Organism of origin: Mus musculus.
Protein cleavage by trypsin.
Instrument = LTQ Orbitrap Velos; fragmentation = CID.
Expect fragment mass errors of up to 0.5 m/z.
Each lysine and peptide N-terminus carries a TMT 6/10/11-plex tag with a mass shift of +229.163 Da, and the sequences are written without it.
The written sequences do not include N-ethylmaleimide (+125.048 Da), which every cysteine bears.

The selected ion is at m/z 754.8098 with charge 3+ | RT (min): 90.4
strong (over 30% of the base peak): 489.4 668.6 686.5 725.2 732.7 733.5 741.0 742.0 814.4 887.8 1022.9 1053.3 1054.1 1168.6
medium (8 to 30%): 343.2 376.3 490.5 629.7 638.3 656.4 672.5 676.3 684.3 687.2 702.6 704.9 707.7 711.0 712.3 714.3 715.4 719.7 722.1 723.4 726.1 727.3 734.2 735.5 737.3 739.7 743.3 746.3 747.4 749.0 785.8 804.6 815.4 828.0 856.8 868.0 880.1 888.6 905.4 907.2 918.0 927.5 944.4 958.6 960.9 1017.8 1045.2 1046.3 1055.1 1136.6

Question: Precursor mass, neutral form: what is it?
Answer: 2261.408 Da, where the mass equals 3 times (m/z − 1.00728).

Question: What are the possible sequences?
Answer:
1. LSVFTSNKLPLDLK: almost certain

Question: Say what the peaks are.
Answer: b1 343.2, y1 376.3, y2 489.4, y2+i 490.5, b8^2 668.6, b4 676.3, b9^2 725.2, parent-H2O^3 749.0, y5 814.4, y5+i 815.4, y11^2 868.0, b12^2 887.8, y6 927.5, b13^2 944.4, y13^2 960.9

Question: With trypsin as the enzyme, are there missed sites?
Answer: It contains 1, located after K8.

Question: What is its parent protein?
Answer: Vacuolar protein sorting 13D (Vps13d, B1ART2), residues 3999 to 4012.

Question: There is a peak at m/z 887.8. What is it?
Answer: The peak at m/z 887.8 comes from b12^2, that is, the first 12 residues (LSVFTSNKLPLD), charge 2+.